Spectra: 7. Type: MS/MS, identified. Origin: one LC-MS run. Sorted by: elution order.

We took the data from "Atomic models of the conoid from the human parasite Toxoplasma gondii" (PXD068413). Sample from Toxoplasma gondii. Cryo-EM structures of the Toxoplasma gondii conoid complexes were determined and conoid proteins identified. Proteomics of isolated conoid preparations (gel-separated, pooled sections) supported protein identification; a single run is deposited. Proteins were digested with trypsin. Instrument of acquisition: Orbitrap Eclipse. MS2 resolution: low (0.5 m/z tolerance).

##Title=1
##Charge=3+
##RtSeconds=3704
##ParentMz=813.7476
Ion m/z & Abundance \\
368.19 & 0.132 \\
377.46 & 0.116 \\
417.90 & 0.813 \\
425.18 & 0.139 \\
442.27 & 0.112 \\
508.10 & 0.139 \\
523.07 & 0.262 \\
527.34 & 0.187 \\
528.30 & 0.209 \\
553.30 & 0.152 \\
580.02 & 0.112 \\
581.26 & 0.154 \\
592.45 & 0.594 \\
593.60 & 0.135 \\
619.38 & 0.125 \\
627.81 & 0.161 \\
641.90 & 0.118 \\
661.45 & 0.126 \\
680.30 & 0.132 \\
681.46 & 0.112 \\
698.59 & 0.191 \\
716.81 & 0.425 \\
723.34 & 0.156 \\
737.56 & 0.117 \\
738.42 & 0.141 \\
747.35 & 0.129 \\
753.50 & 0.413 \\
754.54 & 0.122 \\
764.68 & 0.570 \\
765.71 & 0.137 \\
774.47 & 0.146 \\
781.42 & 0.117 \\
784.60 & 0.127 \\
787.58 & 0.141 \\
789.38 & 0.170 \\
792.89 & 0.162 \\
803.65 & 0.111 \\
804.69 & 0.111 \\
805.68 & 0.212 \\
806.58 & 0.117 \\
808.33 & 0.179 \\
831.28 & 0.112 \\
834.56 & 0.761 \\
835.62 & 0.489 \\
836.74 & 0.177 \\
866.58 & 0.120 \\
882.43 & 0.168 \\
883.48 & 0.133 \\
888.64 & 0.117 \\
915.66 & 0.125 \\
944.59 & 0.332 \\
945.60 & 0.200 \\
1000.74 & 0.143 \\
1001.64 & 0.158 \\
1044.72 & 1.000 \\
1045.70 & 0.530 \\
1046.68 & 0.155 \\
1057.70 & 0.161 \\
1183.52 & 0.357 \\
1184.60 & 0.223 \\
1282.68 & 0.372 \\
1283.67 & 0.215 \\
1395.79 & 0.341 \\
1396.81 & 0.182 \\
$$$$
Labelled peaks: 737.56 -> y7; 834.56 -> y8 +P; 417.90 -> y8^2; 1044.72 -> y10 +PL; 523.07 -> y10^2; 882.43 -> b8; 1183.52 -> b11 +GED; 592.45 -> b11^2; 1282.68 -> b12 +V; 641.90 -> b12^2; 1395.79 -> b13 +L; 698.59 -> b13^2; 803.65 -> b15^2 +PL; 835.62 -> y8+i; 1045.70 -> y10+i; 1184.60 -> b11+i; 1283.67 -> b12+i; 1396.81 -> b13+i
Interpretation: TGNETHEIGEDVLPLPGVHTPAR
Estimated confidence: fairly high
Calculated monoisotopic mass: 2438.2190 Da | Mass error: +0.8 ppm | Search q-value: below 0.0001 | Observed mass: 2438.221 Da

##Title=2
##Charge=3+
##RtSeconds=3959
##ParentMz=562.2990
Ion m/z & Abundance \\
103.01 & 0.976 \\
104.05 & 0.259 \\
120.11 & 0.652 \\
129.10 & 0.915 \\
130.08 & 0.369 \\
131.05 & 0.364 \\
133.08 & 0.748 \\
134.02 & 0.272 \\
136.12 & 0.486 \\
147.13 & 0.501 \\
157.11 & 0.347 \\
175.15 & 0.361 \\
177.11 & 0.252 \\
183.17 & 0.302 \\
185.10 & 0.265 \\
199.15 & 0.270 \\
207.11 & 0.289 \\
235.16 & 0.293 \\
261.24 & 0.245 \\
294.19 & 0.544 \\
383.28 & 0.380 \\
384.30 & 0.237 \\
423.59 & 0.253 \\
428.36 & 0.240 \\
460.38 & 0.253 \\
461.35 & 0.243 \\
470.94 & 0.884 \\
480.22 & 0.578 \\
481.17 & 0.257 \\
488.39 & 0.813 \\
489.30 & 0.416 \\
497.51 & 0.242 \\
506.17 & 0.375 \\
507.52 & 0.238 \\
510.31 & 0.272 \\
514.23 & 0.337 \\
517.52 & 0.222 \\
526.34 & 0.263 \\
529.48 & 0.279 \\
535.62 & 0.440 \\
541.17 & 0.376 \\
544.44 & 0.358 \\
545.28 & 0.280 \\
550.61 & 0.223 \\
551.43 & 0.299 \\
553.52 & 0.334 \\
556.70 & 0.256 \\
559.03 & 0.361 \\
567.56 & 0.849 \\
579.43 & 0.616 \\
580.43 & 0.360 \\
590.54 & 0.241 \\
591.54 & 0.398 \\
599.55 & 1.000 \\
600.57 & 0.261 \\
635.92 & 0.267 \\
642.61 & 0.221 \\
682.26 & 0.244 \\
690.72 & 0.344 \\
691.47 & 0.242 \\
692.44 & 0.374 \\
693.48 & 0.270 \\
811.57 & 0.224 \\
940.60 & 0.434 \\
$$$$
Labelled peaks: 147.13 -> y1 +K; 294.19 -> y2 +F; 480.22 -> y4 +GE; 579.43 -> y5 +V; 692.44 -> y6 +L; 599.55 -> y10^2; 488.39 -> b4; 497.51 -> b8^2; 129.10 -> y1-18; 460.38 -> a4; 556.70 -> parent-18^3; 120.11 -> imm. F
Interpretation: KFLVPM[Oxidation]NM[Oxidation]LVGEFK
Estimated confidence: high
Calculated monoisotopic mass: 1683.8728 Da | Mass error: +1.4 ppm | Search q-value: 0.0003 | Observed mass: 1683.875 Da

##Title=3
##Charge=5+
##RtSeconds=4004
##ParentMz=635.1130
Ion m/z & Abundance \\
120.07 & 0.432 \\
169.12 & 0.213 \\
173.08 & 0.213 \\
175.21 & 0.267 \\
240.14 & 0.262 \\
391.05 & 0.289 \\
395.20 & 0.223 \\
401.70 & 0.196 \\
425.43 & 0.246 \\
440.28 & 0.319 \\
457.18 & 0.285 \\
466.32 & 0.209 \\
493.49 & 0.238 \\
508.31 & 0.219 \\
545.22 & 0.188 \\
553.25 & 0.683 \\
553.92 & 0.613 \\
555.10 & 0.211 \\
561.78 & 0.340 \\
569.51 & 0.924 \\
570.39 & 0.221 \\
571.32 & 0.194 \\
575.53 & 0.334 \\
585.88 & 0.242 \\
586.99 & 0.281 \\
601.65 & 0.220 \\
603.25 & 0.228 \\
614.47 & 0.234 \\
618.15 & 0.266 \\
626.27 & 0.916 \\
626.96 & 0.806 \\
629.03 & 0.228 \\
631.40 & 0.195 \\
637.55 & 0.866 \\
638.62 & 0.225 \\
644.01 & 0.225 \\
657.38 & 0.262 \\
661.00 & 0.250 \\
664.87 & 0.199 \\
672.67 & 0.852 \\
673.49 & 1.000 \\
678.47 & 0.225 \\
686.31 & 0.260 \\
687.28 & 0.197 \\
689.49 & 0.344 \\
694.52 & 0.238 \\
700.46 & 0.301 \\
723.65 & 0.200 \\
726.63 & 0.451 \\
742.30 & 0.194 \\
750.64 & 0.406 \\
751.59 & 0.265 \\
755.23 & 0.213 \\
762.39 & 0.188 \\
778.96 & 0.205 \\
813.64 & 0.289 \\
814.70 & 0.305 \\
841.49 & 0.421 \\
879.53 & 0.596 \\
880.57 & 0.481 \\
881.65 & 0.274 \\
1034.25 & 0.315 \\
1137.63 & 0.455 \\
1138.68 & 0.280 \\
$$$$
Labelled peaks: 575.53 -> y5; 880.57 -> y8 +AHP; 1137.63 -> y10 +PC[Carbamidomethyl]; 569.51 -> y10^2; 750.64 -> y14^2; 814.70 -> y16^2 +GA; 1034.25 -> y21^2; 425.43 -> b4; 391.05 -> b7^2 +HFA; 879.53 -> b8 +V; 440.28 -> b8^2; 637.55 -> b12^2; 762.39 -> b7-18; 120.07 -> imm. F; 881.65 -> y8+i; 1138.68 -> y10+i
Interpretation: NGRPHFAVPEPAALSGAGASFPC[Carbamidomethyl]AHPGGWQK
Estimated confidence: fairly high
Calculated monoisotopic mass: 3170.5257 Da | Mass error: +0.9 ppm | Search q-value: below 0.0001 | Observed mass: 3170.529 Da

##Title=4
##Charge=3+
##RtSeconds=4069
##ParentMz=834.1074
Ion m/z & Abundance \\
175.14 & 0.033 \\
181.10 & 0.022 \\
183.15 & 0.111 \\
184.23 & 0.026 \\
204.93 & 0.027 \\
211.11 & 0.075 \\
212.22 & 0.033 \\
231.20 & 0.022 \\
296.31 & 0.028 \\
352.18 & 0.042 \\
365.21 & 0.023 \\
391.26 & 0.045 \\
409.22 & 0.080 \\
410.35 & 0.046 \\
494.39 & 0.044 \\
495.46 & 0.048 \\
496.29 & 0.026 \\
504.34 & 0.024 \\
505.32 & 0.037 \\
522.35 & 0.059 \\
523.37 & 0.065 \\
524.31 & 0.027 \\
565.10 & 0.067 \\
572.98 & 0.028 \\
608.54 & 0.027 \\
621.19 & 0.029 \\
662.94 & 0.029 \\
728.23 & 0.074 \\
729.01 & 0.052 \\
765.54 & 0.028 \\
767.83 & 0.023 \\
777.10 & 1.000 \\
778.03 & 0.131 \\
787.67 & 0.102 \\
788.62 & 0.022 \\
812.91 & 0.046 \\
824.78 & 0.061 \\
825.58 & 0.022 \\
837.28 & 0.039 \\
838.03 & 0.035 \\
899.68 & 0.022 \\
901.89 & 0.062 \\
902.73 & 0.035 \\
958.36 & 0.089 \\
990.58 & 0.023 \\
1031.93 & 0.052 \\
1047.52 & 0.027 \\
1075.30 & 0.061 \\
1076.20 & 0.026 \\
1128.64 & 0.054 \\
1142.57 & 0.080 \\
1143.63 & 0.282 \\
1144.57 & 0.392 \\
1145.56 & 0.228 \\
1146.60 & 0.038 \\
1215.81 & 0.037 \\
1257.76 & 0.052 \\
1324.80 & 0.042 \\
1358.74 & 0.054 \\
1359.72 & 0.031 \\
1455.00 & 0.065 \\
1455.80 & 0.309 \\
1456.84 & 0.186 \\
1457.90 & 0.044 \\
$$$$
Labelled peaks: 175.14 -> y1 +R; 765.54 -> y7; 990.58 -> y9 +PQ; 1215.81 -> y11 +PK; 608.54 -> y11^2; 787.67 -> y15^2; 837.28 -> y16^2 +V; 958.36 -> y18^2 +LE; 1075.30 -> y20^2 +SF; 204.93 -> b2 +M[Oxidation]G; 352.18 -> b3 +F
Interpretation: M[Oxidation]GFSFLEVGSITPKPQPGNPKPR
Estimated confidence: fairly high
Calculated monoisotopic mass: 2499.2944 Da | Mass error: +2.4 ppm | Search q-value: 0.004 | Observed mass: 2499.300 Da

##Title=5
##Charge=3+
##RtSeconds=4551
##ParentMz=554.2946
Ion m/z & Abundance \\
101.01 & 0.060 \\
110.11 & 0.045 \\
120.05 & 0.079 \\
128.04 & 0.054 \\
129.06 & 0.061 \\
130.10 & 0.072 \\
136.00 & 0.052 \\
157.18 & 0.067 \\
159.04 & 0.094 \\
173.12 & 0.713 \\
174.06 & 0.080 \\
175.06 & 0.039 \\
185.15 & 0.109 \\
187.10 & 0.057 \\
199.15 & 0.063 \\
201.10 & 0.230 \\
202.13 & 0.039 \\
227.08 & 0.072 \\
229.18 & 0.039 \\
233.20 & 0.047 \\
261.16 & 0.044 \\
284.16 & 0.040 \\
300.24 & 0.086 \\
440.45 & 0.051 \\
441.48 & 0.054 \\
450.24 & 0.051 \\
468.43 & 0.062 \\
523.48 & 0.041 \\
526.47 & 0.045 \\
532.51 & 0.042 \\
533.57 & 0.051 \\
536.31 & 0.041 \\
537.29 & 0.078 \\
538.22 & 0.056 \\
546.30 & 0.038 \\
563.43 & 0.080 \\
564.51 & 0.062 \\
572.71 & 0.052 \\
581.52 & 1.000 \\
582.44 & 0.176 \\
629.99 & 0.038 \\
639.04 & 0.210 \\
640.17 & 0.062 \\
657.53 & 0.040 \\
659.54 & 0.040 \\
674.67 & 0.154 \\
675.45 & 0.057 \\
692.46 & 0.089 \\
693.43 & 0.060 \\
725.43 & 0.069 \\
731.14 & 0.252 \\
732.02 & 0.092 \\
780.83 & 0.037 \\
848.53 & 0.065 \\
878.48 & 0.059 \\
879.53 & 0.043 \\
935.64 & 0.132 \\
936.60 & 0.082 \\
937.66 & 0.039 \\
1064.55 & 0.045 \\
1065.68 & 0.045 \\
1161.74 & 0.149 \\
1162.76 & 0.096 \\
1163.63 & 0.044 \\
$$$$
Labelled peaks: 563.43 -> y4; 692.46 -> y5 +E; 878.48 -> y6 +W; 935.64 -> y7 +G; 468.43 -> y7^2; 1064.55 -> y8 +E; 1161.74 -> y9 +P; 581.52 -> y9^2; 639.04 -> y10^2 +D; 674.67 -> y11^2 +A; 731.14 -> y12^2 +L; 201.10 -> b2 +TV; 130.10 -> y1-17; 173.12 -> a2; 120.05 -> imm. F; 159.04 -> imm. W; 936.60 -> y7+i; 1162.76 -> y9+i
Interpretation: TVLADPEGWELFRK
Estimated confidence: high
Calculated monoisotopic mass: 1659.8621 Da | Mass error: -0.1 ppm | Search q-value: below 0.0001 | Observed mass: 1659.862 Da

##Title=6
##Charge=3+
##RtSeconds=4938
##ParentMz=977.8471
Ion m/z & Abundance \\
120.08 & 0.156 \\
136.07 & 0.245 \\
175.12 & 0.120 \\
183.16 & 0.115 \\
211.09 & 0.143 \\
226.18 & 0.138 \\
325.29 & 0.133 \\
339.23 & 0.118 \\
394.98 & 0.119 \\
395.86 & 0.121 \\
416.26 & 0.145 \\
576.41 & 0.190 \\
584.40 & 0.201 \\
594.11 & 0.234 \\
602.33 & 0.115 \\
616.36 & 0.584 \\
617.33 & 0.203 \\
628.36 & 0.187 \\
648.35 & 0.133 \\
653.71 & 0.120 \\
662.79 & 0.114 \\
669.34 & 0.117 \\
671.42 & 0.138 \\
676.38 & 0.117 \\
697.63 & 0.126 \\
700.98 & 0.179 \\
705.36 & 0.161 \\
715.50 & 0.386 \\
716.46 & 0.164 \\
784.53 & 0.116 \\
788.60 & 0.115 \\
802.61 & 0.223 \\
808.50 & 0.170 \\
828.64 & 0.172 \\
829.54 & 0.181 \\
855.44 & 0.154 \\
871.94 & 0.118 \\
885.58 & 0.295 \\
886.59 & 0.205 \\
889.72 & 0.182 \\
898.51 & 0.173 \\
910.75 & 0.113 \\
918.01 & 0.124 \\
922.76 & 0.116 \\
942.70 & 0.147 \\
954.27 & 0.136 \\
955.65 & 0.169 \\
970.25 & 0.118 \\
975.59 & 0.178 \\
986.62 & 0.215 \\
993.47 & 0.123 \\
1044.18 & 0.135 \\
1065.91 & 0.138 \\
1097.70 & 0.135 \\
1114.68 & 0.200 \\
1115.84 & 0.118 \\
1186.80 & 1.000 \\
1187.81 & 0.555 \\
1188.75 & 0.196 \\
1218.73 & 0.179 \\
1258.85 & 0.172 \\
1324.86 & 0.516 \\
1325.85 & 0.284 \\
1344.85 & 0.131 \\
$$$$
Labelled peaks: 175.12 -> y1 +R; 616.36 -> y6; 715.50 -> y7 +V; 802.61 -> y8 +S; 889.72 -> y9 +S; 1186.80 -> y12 +PLS; 594.11 -> y12^2; 1344.85 -> y14 +SA; 671.42 -> b6; 942.70 -> b9 +LAS; 784.53 -> b7 or y8-18; 1065.91 -> b22^2 or y23-18^2; 617.33 -> y6+i; 716.46 -> y7+i; 1187.81 -> y12+i
Interpretation: KQIDSVLASLESSSAASAPLSSSVPSAVSR
Estimated confidence: fairly high
Calculated monoisotopic mass: 2930.5197 Da | Mass error: -0.1 ppm | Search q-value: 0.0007 | Observed mass: 2930.519 Da

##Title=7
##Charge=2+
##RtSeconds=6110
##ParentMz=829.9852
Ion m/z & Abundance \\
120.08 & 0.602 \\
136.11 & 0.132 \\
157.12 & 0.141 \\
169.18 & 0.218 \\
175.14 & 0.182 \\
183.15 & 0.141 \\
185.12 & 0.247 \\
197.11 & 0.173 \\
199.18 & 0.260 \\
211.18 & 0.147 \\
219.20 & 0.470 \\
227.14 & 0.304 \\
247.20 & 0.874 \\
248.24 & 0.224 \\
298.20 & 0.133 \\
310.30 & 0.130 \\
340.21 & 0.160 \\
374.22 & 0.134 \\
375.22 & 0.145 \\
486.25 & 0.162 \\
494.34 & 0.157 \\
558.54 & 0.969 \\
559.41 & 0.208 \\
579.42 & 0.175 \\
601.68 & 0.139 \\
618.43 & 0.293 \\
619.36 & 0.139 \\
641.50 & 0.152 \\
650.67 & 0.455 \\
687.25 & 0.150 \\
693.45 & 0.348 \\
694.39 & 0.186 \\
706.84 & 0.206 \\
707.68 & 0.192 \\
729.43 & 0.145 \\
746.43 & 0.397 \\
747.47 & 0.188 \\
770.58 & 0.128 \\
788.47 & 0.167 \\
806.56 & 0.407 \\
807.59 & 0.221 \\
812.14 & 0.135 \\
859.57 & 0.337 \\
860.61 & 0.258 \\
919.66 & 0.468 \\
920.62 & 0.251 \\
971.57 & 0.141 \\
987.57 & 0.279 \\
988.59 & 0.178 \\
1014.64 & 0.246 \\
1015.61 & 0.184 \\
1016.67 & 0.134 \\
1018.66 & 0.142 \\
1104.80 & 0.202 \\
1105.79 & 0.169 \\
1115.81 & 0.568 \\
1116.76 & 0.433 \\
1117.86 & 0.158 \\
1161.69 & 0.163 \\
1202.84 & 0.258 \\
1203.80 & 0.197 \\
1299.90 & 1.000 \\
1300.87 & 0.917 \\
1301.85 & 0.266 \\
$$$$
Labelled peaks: 175.14 -> y1 +R; 579.42 -> y4 +YLQ; 693.45 -> y5 +N; 806.56 -> y6 +L; 919.66 -> y7 +L; 1018.66 -> y8 +V; 1115.81 -> y9 +P; 558.54 -> y9^2; 1202.84 -> y10 +S; 1299.90 -> y11 +P; 650.67 -> y11^2; 247.20 -> b2 +VF; 641.50 -> b6; 157.12 -> y1-18; 788.47 -> y6-18; 219.20 -> a2; 120.08 -> imm. F; 136.11 -> imm. Y; 694.39 -> y5+i; 807.59 -> y6+i; 920.62 -> y7+i; 1116.76 -> y9+i; 1203.80 -> y10+i; 1300.87 -> y11+i
Interpretation: VFLPSPVLLNYLQR
Estimated confidence: high
Calculated monoisotopic mass: 1657.9556 Da | Mass error: +0.2 ppm | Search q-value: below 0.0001 | Observed mass: 1657.956 Da